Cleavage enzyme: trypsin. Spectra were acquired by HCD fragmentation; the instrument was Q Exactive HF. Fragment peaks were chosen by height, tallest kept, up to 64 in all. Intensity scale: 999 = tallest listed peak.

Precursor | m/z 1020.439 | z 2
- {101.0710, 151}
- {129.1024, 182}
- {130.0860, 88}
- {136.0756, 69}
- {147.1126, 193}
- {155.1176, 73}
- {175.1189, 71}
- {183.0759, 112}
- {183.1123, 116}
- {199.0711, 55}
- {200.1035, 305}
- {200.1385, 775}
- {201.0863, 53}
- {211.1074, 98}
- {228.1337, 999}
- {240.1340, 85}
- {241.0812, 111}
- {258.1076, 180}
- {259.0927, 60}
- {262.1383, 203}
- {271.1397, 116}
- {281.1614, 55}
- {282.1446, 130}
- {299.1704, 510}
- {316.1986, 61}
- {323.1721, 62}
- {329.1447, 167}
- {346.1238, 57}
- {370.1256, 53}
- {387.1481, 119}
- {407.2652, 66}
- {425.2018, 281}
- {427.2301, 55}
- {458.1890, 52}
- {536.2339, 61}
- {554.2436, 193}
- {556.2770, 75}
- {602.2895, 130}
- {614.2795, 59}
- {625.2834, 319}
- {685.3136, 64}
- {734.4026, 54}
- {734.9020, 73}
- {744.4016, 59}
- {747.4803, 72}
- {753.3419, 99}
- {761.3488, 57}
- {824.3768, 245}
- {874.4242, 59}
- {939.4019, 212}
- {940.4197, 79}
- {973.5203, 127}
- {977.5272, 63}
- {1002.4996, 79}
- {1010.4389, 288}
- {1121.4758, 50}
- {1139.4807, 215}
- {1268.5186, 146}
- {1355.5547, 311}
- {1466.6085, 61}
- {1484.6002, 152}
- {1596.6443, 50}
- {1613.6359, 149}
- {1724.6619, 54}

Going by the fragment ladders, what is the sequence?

From precursor m/z 1020.439 and charge 2+, the neutral mass comes to 2038.863 Da.

y series read C-terminus first; origin at water plus a proton (19.018):
y1 147.1126: +128.0948 = K
y2 262.1383: +115.0257 = D
y3 425.2018: +163.0635 = Y
y4 554.2436: +129.0418 = E
y5 625.2834: +71.0398 = A
y6 753.3419: +128.0585 = Q
y7 824.3768: +71.0349 = A
y8 939.4019: +115.0251 = D
y9 1010.4389: +71.0370 = A
y10 1139.4807: +129.0418 = E
y11 1268.5186: +129.0379 = E
y12 1355.5547: +87.0361 = S
y13 1484.6002: +129.0455 = E
y14 1613.6359: +129.0357 = E
How far from the last y ion to MH+? 426.23 = a stretch of undetermined residues

b ladder from the N-terminus, baseline proton = 1.007:
b2 228.1337: +227.1264 = tentatively A + R, or L/I + N, or Q + V, order unknown
b3 299.1704: +71.0367 = A
b4 427.2301: +128.0597 = Q
b6 685.3136: +258.0835 = perhaps E + E

So far the sequence reads [227.1264 Da]AQEESEEADAQAEYDK, with masses in place of the unread parts.

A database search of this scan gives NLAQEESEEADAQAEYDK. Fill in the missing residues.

227.1264: NL, 227.127 by calculation
Calculated mass 2038.860 Da; observed 2038.863 Da.

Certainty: high
Fragment assignments:
mz,ion
101.0710,imm Q
129.1024,y1-H2O
130.0860,y1-NH3
136.0756,imm Y
147.1126,y1
183.0759,int(EA-H2O)
200.1035,int(AQ)
200.1385,a2
201.0863,int(EA)
211.1074,b2-NH3
228.1337,b2
241.0812,int(EE-H2O)
258.1076,int(QE)
259.0927,int(EE)
262.1383,y2
271.1397,int(AQA)
281.1614,b3-H2O
282.1446,b3-NH3
299.1704,b3
329.1447,int(AQE)
346.1238,int(EES)
387.1481,int(QEE)
425.2018,y3
427.2301,b4
458.1890,int(AQEE)
536.2339,y4-H2O
554.2436,y4
625.2834,y5
685.3136,b6
753.3419,y6
824.3768,y7
939.4019,y8
1010.4389,y9
1121.4758,y10-H2O
1139.4807,y10
1268.5186,y11
1355.5547,y12
1484.6002,y13
1613.6359,y14
1724.6619,y15-NH3